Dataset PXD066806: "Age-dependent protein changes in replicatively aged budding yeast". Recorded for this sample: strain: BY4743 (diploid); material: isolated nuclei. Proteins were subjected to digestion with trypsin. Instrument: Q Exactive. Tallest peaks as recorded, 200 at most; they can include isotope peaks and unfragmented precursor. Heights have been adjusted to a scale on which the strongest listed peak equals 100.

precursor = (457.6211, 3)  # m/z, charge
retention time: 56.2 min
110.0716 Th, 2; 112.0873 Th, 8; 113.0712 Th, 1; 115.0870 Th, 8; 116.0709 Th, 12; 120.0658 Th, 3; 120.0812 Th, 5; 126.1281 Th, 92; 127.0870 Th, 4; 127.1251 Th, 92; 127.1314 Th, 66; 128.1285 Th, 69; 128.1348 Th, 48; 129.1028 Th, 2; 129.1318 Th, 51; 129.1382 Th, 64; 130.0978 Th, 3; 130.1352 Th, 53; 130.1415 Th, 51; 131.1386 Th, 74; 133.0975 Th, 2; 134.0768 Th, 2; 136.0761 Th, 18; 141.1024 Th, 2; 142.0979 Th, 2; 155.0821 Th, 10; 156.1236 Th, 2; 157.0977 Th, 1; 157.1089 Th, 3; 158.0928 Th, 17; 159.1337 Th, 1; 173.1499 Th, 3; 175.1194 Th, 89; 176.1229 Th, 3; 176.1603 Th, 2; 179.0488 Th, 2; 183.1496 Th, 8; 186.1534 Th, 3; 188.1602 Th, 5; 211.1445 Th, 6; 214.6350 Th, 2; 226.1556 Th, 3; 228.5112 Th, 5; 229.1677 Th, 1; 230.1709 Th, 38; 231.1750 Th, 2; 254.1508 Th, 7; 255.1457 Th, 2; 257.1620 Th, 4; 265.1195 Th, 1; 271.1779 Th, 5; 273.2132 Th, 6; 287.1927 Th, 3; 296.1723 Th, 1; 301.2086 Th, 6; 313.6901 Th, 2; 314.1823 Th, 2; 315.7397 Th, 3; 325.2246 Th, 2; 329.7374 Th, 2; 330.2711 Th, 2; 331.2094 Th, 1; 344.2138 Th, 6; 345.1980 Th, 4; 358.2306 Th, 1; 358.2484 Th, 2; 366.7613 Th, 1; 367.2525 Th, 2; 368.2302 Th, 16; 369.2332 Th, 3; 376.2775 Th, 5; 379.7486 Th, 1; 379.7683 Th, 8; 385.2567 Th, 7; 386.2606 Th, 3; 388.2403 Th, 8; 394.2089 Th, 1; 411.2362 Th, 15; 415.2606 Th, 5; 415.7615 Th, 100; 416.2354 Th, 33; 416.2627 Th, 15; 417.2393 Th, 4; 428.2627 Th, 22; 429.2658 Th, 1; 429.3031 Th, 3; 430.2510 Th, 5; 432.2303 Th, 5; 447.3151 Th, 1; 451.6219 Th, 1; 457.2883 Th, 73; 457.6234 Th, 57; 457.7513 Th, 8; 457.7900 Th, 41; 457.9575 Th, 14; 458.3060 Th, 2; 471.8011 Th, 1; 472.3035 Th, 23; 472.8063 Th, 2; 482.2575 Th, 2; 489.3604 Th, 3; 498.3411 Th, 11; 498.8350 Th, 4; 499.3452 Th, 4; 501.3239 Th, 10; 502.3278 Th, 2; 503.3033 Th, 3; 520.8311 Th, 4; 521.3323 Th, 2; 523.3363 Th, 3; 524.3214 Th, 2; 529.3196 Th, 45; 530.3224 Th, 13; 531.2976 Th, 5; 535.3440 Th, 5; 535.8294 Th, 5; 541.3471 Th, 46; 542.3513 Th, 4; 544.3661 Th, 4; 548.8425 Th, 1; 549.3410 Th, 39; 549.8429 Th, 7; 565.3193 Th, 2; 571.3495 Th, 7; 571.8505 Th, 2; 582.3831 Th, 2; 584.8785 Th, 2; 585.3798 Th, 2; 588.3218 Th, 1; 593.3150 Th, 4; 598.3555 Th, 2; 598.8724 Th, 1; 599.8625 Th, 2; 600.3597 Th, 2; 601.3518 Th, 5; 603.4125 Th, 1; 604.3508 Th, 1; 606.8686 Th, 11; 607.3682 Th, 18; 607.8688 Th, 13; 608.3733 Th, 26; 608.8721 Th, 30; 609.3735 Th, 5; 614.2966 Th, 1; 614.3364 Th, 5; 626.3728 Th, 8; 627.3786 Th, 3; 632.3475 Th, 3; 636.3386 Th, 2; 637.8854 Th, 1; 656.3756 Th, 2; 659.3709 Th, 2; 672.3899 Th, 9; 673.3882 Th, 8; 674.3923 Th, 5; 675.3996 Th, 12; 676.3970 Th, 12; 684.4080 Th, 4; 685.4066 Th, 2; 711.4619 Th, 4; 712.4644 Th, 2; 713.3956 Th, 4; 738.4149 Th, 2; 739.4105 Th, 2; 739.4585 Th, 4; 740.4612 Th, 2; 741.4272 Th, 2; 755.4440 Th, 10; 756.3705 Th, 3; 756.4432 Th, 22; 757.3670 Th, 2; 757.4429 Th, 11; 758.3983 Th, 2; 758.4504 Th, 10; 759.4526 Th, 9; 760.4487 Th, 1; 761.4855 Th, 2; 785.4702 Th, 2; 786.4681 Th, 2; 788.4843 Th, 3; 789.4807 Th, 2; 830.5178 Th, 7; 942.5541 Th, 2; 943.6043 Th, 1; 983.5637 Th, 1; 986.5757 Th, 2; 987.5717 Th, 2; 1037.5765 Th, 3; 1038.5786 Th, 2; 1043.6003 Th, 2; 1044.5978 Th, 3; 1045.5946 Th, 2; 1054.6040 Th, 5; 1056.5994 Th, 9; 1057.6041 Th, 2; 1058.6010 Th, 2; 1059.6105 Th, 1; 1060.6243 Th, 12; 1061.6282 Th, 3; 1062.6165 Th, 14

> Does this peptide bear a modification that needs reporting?
Yes. Modification list: a TMT 6/10/11-plex tag on the N-terminus and a TMT 6/10/11-plex tag on K2.

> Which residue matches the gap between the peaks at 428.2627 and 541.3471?
The interval measures 113.0844 and matches leucine or isoleucine (L/I), residue mass 113.0841.

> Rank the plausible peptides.
1. [TMT6plex]-AK[TMT6plex]GDIPGVR	firm

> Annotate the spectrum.
112.0873 → imm(R-NH3)
126.1281 → reporter
127.1251 → reporter
127.1314 → reporter
128.1285 → reporter
128.1348 → reporter
129.1318 → reporter
129.1382 → reporter
130.1352 → reporter
130.1415 → reporter
131.1386 → reporter
157.1089 → y1-H2O
158.0928 → y1-NH3
175.1194 → y1
176.1229 → y1 13C
214.6350 → y4++
230.1709 → intact tag
231.1750 → intact tag 13C
254.1508 → internal-PGV
257.1620 → y2-NH3
271.1779 → y5++
273.2132 → a1
301.2086 → b1
314.1823 → y3-NH3
329.7374 → b2++
331.2094 → y3
358.2484 → b3++
411.2362 → y4-NH3
415.7615 → b4++
416.2627 → b4++ 13C
428.2627 → y4
429.2658 → y4 13C
451.6219 → precursor-H2O+++
457.6234 → precursor+++
457.9575 → precursor+++ 13C
472.3035 → b5++
472.8063 → b5++ 13C
520.8311 → b6++
521.3323 → b6++ 13C
524.3214 → y5-NH3
535.8294 → y8++
541.3471 → y5
542.3513 → y5 13C
549.3410 → b7++
549.8429 → b7++ 13C
598.8724 → b8++
656.3756 → y6
713.3956 → y7
830.5178 → b4
943.6043 → b5

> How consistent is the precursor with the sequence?
Calc. m/z 457.6222, error -2.4 ppm.

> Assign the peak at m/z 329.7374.
Peak m/z 329.7374 -> b2++: the first 2 residues (AK), charge 2+.